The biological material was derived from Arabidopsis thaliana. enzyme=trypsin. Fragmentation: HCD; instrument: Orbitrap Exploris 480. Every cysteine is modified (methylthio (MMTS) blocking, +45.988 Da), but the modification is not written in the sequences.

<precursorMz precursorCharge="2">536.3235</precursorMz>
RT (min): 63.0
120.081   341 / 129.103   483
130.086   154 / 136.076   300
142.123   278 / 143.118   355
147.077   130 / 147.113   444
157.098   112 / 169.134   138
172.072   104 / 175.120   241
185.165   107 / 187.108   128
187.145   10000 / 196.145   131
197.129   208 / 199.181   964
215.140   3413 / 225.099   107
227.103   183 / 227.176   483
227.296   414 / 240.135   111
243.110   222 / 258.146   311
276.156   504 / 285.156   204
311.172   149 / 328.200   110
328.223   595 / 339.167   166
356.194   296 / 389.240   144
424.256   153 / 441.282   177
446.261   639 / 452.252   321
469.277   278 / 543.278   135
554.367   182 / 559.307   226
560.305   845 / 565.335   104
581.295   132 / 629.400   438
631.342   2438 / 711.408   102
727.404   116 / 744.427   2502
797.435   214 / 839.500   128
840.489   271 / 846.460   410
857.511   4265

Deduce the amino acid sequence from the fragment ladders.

The precursor at m/z 536.3235, charge 2+, has a neutral mass of 1070.632 Da.

y ladder as read from the C-terminus, with water plus a proton (19.018) as the base:
y1 147.113: +128.095 = K
y2 276.156: +129.043 = E
y3 389.240: +113.084 = L/I
y4 446.261: +57.021 = G
y5 560.305: +114.044 = N
y6 631.342: +71.037 = A
y7 744.427: +113.085 = L/I
y8 857.511: +113.084 = L/I
The last y ion falls 214.13 short of MH+, which corresponds to maybe L/I + T; order not shown

b series, N-terminal end first, starting from the mass of a proton (1.007):
b2 215.140: +214.133 = maybe L/I + T; order not shown
b3 328.223: +113.083 = L/I

These singly charged ions give only part of the sequence: [gap 214.133]LLANGLEK. Any L could be I.

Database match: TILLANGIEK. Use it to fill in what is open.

TI accounts for the 214.133 gap (calc. 214.132).
Whole peptide: calculated 1070.634 Da, measured 1070.632.

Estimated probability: 0.99
Peak assignments:
| m/z | ion |
|---|---|
| 129.10 | y1-H2O |
| 130.09 | y1-NH3 |
| 147.11 | y1 |
| 172.07 | int NG |
| 187.15 | a2 |
| 197.13 | b2-H2O |
| 199.18 | int IL-CO |
| 215.14 | b2 |
| 227.18 | int IL |
| 243.11 | int ANG |
| 258.15 | y2-H2O |
| 276.16 | y2 |
| 285.16 | int NGI |
| 328.22 | b3 |
| 356.19 | int LANG |
| 389.24 | y3 |
| 446.26 | y4 |
| 543.28 | y5-NH3 |
| 560.31 | y5 |
| 631.34 | y6 |
| 727.40 | y7-NH3 |
| 744.43 | y7 |
| 839.50 | y8-H2O |
| 840.49 | y8-NH3 |
| 857.51 | y8 |